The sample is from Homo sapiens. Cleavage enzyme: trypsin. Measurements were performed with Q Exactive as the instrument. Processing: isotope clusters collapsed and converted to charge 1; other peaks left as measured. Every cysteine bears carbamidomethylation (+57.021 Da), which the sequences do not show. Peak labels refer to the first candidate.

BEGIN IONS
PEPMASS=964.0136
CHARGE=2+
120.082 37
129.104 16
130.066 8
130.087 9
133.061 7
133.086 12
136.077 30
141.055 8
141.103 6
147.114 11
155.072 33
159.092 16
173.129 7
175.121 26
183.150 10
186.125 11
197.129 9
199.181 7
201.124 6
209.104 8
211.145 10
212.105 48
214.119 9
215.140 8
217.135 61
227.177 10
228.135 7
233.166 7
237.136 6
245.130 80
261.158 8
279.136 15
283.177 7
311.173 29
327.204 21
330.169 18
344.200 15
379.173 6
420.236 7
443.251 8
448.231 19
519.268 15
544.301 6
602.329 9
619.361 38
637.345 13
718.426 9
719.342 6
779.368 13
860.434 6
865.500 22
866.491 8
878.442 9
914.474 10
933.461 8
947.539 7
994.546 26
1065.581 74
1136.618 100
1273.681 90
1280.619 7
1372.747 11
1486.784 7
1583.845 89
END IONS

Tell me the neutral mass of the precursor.
The calculation (m/z − 1.00728) × 2 returns 1926.013 Da.

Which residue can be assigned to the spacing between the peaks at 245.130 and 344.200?
The interval measures 99.070 and matches valine (V), residue mass 99.068.

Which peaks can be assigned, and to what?
175.121 → y(1)
619.361 → y(5)
718.426 → y(6)
865.500 → y(7)
994.546 → y(8)
1065.581 → y(9)
1136.618 → y(10)
1273.681 → y(11)
637.345 → y(11)++
1372.747 → y(12)
1486.784 → y(13)
1583.845 → y(14)
245.130 → b(2)
344.200 → b(3)
602.329 → y(5)-NH3
217.135 → a(2)
186.125 → int(NV-CO)
197.129 → int(VP)
209.104 → int(HA)
212.105 → int(PN)
214.119 → int(NV)
237.136 → int(VH)
311.173 → int(VPN)
448.231 → int(PNVH)
519.268 → int(PNVHA)
120.082 → F immonium

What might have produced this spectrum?
PFVPNVHAAEFVPSFLR
Assignment confidence: confident

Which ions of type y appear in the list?
y1, y5, y6, y7, y8, y9, y10, y11, y12, y13 and y14.

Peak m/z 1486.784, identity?
The ion observed at m/z 1486.784 is y(13). It represents the last 13 residues (NVHAAEFVPSFLR), charge 1+.

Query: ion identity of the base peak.
Ion: y(10). m/z: 1136.618. Corresponds to the last 10 residues (AAEFVPSFLR), charge 1+.

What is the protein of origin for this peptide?
Eukaryotic peptide chain release factor GTP-binding subunit ERF3B (GSPT2, Q8IYD1), residues 58 to 74 (not unique: other genes encoding it, 1).